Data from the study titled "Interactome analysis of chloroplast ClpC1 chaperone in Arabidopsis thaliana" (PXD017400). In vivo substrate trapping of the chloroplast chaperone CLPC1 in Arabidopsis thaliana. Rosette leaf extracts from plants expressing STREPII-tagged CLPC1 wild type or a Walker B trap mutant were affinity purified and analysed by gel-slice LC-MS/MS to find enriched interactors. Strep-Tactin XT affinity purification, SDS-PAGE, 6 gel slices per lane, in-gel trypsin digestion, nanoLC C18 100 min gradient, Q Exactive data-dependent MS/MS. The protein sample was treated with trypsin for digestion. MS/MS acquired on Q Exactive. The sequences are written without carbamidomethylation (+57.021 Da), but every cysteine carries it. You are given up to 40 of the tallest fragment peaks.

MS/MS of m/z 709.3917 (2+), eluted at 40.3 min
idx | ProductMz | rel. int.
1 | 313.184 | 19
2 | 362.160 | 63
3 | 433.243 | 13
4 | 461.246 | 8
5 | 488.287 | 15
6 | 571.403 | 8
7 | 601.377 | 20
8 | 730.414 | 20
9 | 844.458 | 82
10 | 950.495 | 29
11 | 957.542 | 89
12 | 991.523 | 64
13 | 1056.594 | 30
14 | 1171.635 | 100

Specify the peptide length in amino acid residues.
Number of residues: 12.

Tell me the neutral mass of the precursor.
A neutral mass of 1416.769 Da follows from (m/z − 1.00728) × 2.

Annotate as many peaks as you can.
1171.635 = y10, 957.542 = y8, 844.458 = y7, 1056.594 = y9, 601.377 = y5, 730.414 = y6, 488.287 = y4, 461.246 = b4

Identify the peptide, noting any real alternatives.
VFDVLNEIVVDR, probability 0.99

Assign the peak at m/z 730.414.
m/z 730.414 is assigned as y6, that is, the last 6 residues (EIVVDR), charge 1+.